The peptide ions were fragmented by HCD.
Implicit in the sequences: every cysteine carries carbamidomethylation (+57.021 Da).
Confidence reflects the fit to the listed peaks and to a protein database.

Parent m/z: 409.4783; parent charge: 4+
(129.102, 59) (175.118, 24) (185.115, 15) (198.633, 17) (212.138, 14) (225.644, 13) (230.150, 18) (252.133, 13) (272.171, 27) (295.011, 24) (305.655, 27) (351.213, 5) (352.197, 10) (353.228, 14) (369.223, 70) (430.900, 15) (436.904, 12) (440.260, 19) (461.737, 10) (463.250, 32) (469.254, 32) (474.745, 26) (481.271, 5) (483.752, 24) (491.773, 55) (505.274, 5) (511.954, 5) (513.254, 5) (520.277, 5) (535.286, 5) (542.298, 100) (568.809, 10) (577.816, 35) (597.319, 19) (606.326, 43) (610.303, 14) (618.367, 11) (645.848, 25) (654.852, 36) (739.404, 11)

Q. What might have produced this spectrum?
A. TKPPGATSRPTTAPPR
ID confidence: almost certain, 99%

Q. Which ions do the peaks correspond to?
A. [(175.118, "y1+"), (185.115, "y3++"), (212.138, "b2-H2O+"), (230.150, "b2+"), (252.133, "int PPG"), (272.171, "y2+"), (351.213, "y3-H2O+"), (352.197, "y3-NH3+"), (369.223, "y3+"), (436.904, "y13+++"), (440.260, "y4+"), (469.254, "y14+++"), (481.271, "b5+"), (491.773, "y9++"), (511.954, "y15+++"), (535.286, "b6-NH3+"), (542.298, "y10++"), (568.809, "y11-H2O++"), (577.816, "y11++"), (597.319, "y12-H2O++"), (606.326, "y12++"), (645.848, "y13-H2O++"), (654.852, "y13++"), (739.404, "y7+")]

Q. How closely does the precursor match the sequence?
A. Using the theoretical m/z of 409.4798, one obtains an error of -3.6 ppm.

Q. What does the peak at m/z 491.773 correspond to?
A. For m/z 491.773, the assignment is y9++: the last 9 residues (SRPTTAPPR), charge 2+.

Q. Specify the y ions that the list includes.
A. y1, y2, y3, y4, y7, y9, y10, y11, y12, y13, y14 and y15.

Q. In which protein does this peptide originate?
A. Transmembrane protein 108 (TMEM108, Q6UXF1), residues 144 to 159.